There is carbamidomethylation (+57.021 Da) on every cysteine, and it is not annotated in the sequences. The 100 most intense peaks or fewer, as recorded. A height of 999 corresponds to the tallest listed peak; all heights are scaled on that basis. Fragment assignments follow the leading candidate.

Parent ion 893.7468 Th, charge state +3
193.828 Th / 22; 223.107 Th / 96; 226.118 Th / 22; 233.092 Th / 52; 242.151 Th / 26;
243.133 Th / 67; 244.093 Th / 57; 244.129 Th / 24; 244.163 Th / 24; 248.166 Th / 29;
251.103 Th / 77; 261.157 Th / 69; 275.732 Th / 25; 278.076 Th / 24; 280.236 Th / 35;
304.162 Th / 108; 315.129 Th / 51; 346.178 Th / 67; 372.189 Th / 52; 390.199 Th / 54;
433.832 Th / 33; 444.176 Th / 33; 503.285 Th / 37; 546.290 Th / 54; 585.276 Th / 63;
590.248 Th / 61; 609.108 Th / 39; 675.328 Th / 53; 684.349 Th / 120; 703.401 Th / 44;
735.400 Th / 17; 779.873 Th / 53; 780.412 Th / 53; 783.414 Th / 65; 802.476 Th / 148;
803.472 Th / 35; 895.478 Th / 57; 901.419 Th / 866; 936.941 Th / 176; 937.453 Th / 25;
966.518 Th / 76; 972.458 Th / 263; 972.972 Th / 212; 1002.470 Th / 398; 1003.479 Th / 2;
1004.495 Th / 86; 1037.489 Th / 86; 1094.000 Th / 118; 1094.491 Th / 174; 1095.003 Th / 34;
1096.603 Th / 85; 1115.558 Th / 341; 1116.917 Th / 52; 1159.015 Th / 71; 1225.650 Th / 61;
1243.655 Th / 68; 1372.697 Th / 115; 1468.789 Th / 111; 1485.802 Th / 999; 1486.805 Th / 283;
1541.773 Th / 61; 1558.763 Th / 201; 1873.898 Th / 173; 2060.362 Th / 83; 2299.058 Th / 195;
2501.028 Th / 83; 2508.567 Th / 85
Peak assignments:
304.16: y2
546.29: y4
675.33: y5
901.42: y7
1002.47: y8
1115.56: y9
1243.66: y10
1372.70: y11
1558.76: y13
779.87: y13^2
936.94: y16^2
972.46: y17^2
1094.00: y19^2
251.10: b2
1225.65: y10-H2O
2299.06: y20-NH3
233.09: b2-H2O
346.18: b3-H2O
590.25: b5-NH3
223.11: a2
243.13: int. LE
244.09: int. EN
315.13: int. NEA
1003.48: y8 isotope
Shortlist:
#1 YSLENEAAQDGEEKLTPEELEER [99%]
Chemical formula: C112H175N29O47 | Explained intensity: 48% | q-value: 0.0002 | Stretches of unproven order: Y1-S2, L3-E4, N5-E6, A8-D10, G11-E12, P17-E18, L20-E21, E22-R23

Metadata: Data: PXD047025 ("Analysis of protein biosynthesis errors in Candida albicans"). Sample: Candida albicans. Sample details: strain: T0; genotype: wild type; material: cells; medium: YPD; time: exponential phase (OD 1.0-1.5). Protein digestion was performed with trypsin. Instrument: Q Exactive.